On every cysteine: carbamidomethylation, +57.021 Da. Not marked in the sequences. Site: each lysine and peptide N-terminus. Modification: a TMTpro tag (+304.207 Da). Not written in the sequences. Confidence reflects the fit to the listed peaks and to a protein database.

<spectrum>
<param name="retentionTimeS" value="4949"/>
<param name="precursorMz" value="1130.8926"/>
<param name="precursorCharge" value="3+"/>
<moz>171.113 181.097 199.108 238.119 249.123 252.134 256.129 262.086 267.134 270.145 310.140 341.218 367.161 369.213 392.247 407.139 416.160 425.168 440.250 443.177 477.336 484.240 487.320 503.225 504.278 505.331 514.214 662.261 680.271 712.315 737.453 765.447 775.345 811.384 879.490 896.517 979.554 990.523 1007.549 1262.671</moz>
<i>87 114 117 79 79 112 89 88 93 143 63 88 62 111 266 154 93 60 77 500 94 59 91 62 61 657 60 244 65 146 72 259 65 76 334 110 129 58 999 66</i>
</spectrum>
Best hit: SLPYNQPGTCYTLVALPTEDPTAVACTF (probable, 90%)
Mods: only the fixed ones
Molecular formula: C145[13C]7H233N33[15N]2O48S2
Calculated monoisotopic mass: 3389.6484 Da
Explained intensity: 80%
From protein: Coatomer subunit gamma-1 (Copg1, Q9QZE5)
Species: Mus musculus
Cleavage: one end was not made by the enzyme
Annotated peaks: 267.13 y2 | 392.25 b1 | 505.33 b2 | 765.45 b4 | 879.49 b5 | 1007.55 b6 | 1262.67 b9 | 249.12 y2-H2O | 487.32 b2-H2O | 990.52 b6-NH3 | 477.34 a2 | 737.45 a4 | 979.55 a6 | 171.11 internal-VA | 181.10 internal-PT-H2O | 199.11 internal-PT | 238.12 internal-PGT-H2O | 252.13 internal-PTA-H2O | 256.13 internal-PGT | 262.09 internal-TC | 270.15 internal-PTA | 369.21 internal-PTAV | 416.16 internal-PGTC | 440.25 internal-PTAVA | 443.18 internal-PTED | 503.23 internal-PYNQ | 680.27 internal-PGTCYT

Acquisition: Sample organism: Mus musculus. Sample details: multiplex: pooled TMTpro-16plex channels of mixed experimental conditions. The protease used was trypsin. Fragmentation: HCD; instrument: Orbitrap Eclipse.